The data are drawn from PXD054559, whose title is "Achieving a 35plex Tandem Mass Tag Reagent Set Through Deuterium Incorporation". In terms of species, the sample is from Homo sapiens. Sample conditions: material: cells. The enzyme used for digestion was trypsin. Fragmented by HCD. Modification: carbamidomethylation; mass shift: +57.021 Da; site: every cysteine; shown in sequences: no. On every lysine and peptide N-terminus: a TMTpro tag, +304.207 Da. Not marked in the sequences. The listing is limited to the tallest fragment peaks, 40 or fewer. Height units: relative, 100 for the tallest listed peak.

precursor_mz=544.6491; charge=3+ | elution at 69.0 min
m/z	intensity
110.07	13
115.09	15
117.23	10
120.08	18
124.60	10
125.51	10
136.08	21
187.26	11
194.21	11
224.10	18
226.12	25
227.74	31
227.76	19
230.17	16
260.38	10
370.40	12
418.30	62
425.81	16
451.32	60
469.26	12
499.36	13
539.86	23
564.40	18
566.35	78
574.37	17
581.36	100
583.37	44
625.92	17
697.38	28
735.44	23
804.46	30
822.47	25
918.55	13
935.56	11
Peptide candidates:
* IYPGSLMDK [0.99]
Molecular formula: C62[13C]14H124N12[15N]4O20S | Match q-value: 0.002 | Neutral mass: 1630.925 Da | Stretches of unproven order: P3-G4
Fragment assignments: imm Y (136.08) | b1 (418.30) | y1 (451.32) | y2 (566.35) | b2 (581.36) | y3 (697.38) | b4 (735.44) | b5-H2O (804.46) | b5 (822.47)